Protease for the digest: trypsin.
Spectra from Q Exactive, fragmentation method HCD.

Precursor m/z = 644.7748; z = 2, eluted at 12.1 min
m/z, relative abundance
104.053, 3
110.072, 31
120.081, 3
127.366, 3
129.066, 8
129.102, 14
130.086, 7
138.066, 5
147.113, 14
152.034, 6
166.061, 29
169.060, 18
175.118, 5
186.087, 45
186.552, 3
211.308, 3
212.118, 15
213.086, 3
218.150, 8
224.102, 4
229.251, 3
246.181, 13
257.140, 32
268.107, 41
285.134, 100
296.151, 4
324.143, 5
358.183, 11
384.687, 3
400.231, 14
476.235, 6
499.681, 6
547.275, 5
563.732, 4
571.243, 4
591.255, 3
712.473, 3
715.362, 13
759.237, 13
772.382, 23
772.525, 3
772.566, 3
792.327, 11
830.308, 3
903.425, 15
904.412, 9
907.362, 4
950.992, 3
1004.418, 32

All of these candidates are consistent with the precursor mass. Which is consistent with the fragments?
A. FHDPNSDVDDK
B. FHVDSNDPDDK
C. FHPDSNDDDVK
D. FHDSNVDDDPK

FHPDSNDDDVK (C). Ion matches (b and y): 7 for A, 4 for B, 9 for C and 4 for D.

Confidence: confident, 99%
Identified fragments: {"110.072": "imm(H)", "120.081": "imm(F)", "129.102": "y1-H2O", "130.086": "y1-NH3", "147.113": "y1", "213.086": "int. PD", "246.181": "y2", "257.140": "a2", "285.134": "b2", "476.235": "y4", "571.243": "y10++", "591.255": "y5", "792.327": "y7", "907.362": "y8", "1004.418": "y9"}